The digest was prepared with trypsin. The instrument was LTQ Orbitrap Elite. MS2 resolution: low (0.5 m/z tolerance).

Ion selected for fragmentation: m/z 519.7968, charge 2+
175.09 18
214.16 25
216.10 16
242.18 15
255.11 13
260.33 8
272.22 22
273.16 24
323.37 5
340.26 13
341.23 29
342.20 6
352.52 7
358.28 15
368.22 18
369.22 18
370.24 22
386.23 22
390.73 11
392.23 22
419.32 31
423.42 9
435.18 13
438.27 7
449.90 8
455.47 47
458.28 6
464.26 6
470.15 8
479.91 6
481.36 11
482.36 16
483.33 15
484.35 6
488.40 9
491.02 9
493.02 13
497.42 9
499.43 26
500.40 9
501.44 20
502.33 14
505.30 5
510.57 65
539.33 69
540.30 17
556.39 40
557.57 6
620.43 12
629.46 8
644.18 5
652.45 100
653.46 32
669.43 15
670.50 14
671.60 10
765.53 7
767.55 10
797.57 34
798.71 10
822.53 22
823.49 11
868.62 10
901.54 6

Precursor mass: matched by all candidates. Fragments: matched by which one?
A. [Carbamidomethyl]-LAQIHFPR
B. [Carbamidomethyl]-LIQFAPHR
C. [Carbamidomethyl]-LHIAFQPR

(A)
Matches among the b and y ions: 13 for A, 4 for B and 5 for C.

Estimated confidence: 85%
Peaks accounted for: 175.09: y1+ | 214.16: a2+ | 242.18: b2+ | 272.22: y2+ | 370.24: b3+ | 419.32: y3+ | 510.57: parent-H2O++ | 539.33: y4-NH3+ | 540.30: y4-NH3+ iso1 | 556.39: y4+ | 557.57: y4+ iso1 | 620.43: b5+ | 652.45: y5-NH3+ | 653.46: y5-NH3+ iso1 | 669.43: y5+ | 767.55: b6+ | 797.57: y6+ | 798.71: y6+ iso1 | 868.62: y7+